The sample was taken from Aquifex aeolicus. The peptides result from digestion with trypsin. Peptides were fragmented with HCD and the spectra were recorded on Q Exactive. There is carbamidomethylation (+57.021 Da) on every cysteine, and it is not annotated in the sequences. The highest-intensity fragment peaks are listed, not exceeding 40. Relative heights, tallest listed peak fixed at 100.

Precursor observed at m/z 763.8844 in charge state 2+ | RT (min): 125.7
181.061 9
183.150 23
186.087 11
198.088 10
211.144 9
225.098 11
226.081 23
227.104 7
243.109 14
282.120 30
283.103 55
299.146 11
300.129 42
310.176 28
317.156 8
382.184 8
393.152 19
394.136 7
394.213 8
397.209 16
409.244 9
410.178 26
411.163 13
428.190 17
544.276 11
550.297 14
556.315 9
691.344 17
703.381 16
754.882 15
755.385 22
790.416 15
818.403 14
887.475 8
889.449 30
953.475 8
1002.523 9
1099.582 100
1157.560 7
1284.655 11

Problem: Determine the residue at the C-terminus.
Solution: The residue is lysine (K).

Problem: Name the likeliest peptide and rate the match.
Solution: QNGQPIADFFVYK [0.99]

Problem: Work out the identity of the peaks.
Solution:
  183.150 internal PI-CO
  186.087 internal GQ
  211.144 internal PI
  225.098 b2-H2O
  226.081 b2-NH3
  243.109 b2
  282.120 b3-H2O
  283.103 b3-NH3
  300.129 b3
  310.176 y2
  394.213 internal FFV
  397.209 internal PIAD
  409.244 y3
  410.178 b4-H2O
  411.163 b4-NH3
  428.190 b4
  544.276 internal PIADF
  550.297 y9 2+
  556.315 y4
  691.344 b7-H2O
  703.381 y5
  754.882 p-H2O 2+
  755.385 p-NH3 2+
  818.403 y6
  889.449 y7
  1002.523 y8
  1099.582 y9
  1284.655 y11

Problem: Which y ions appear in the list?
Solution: y2, y3, y4, y5, y6, y7, y8, y9 and y11.